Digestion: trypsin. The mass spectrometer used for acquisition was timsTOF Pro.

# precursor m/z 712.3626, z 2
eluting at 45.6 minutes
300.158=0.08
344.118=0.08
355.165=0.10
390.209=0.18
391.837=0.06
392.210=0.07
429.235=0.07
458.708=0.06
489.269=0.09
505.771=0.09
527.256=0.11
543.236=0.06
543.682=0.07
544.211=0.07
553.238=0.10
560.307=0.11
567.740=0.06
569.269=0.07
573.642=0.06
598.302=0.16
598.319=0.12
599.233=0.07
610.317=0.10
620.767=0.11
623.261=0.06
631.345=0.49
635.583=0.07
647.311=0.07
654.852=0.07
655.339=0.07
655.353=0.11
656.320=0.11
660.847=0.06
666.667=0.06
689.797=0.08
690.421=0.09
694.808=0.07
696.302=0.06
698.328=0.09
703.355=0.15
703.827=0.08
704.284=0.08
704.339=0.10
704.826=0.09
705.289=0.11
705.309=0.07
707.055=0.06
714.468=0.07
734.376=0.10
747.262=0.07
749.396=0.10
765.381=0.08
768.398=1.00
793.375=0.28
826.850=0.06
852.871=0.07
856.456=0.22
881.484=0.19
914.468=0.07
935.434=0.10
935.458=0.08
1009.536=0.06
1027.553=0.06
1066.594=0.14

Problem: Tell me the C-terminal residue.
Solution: That is arginine (R).

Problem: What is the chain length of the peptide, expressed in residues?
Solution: Length: 14 residues.

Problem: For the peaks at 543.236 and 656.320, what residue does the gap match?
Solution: The peaks are 113.084 apart, matching leucine or isoleucine (L/I) with residue mass 113.084.

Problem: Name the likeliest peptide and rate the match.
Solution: DLADQLHAAVGASR
Probability correct: 99%

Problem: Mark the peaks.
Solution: 300.158: b3+, 390.209: y4+, 489.269: y5+, 543.236: b5+, 560.307: y6+, 598.319: y12++, 631.345: y7+, 654.852: y13++, 656.320: b6+, 703.355: p-H2O++, 765.381: a7+, 768.398: y8+, 793.375: b7+, 881.484: y9+, 935.458: b9+, 1009.536: y10+

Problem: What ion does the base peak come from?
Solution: The peak at m/z 768.398 is y8+: the last 8 residues (HAAVGASR), charge 1+.